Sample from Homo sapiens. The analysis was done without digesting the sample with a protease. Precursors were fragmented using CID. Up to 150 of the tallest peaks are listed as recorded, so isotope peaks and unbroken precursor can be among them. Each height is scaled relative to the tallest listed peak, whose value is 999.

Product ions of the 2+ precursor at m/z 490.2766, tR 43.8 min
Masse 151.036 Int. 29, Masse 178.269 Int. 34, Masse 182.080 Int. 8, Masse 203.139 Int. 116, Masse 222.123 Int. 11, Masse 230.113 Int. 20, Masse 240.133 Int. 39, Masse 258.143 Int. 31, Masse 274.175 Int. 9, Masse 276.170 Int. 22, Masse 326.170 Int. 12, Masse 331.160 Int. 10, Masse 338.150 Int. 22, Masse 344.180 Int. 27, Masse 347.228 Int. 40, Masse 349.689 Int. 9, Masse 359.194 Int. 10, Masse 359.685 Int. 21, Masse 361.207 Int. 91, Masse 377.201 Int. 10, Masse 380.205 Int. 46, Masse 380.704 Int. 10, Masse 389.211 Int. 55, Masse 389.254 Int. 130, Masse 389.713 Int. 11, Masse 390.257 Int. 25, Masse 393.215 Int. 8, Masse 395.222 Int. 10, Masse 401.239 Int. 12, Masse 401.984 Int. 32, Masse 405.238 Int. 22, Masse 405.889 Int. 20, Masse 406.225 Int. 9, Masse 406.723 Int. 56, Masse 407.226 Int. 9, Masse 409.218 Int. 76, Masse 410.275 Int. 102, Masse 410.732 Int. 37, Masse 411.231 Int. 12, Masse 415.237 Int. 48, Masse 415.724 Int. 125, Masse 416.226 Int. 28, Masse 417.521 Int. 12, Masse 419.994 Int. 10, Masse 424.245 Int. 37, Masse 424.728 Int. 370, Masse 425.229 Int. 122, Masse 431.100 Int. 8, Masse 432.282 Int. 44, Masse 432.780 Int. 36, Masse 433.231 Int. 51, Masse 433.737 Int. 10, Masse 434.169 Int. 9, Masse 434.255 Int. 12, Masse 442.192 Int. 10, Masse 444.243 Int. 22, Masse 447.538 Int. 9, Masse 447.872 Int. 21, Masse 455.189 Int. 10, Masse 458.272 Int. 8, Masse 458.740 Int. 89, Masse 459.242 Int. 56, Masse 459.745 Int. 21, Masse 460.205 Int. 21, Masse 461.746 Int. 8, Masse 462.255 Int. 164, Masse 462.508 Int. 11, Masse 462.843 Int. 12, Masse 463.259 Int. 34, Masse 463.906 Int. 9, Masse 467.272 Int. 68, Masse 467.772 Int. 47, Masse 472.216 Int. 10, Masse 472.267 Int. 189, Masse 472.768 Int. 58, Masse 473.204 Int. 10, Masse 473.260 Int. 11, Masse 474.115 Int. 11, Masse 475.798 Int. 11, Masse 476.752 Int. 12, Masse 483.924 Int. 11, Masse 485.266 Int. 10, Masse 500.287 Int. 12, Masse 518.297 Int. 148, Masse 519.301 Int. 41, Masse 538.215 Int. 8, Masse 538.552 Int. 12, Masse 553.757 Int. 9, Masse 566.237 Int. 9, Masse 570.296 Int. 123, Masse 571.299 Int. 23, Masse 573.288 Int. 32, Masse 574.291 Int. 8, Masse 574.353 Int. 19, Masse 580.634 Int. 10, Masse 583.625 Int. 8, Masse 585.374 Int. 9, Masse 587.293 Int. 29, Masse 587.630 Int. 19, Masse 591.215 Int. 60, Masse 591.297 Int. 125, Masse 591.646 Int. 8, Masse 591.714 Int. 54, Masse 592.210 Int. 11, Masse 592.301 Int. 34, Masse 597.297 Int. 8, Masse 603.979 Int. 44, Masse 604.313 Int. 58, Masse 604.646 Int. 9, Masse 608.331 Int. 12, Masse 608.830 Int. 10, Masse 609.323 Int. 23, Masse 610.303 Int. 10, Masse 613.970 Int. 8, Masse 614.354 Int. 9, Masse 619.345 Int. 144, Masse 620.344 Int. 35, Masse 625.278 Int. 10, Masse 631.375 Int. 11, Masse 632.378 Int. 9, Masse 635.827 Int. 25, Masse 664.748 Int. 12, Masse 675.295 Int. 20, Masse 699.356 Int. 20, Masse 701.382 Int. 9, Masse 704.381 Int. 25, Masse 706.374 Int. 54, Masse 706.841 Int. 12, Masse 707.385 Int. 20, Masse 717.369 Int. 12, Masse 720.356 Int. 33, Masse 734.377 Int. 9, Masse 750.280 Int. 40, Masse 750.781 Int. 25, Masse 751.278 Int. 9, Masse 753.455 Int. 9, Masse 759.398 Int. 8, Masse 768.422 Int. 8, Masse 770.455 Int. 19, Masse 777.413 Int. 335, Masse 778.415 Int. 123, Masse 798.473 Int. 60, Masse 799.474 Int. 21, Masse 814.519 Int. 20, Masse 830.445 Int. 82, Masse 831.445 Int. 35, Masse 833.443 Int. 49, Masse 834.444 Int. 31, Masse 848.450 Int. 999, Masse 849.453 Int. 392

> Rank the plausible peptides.
* KFIETSAAL | very high

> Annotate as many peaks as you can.
y2 = 203.14, int. SAA = 230.11, y3 = 274.18, b2 = 276.17, int. IET-H2O = 326.17, int. TSAA = 331.16, int. IET = 344.18, y4 = 361.21, b7-H2O++ = 380.21, b7-H2O++ isotope = 380.70, b7++ = 389.21, b3 = 389.25, b7++ isotope = 389.71, b3 isotope = 390.26, b8-H2O++ = 415.72, b8-H2O++ isotope = 416.23, b8++ = 424.73, b8++ isotope = 425.23, y5-H2O = 444.24, y5 = 462.26, y5 isotope = 463.26, b4-H2O = 500.29, b4 = 518.30, b4 isotope = 519.30, y6-H2O = 573.29, y6-H2O isotope = 574.29, y6 = 591.30, b5 = 619.35, b5 isotope = 620.34, y7 = 704.38, b6 = 706.37, b7-H2O = 759.40, b7 = 777.41, b7 isotope = 778.42, b8-H2O = 830.45, b8-H2O isotope = 831.45, y8-H2O = 833.44, y8-H2O isotope = 834.44, b8 = 848.45, b8 isotope = 849.45

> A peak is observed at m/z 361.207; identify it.
m/z 361.207 is y4: the last 4 residues (SAAL), charge 1+.

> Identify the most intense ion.
m/z 848.450 is labelled b8, which refers to the first 8 residues (KFIETSAA), charge 1+.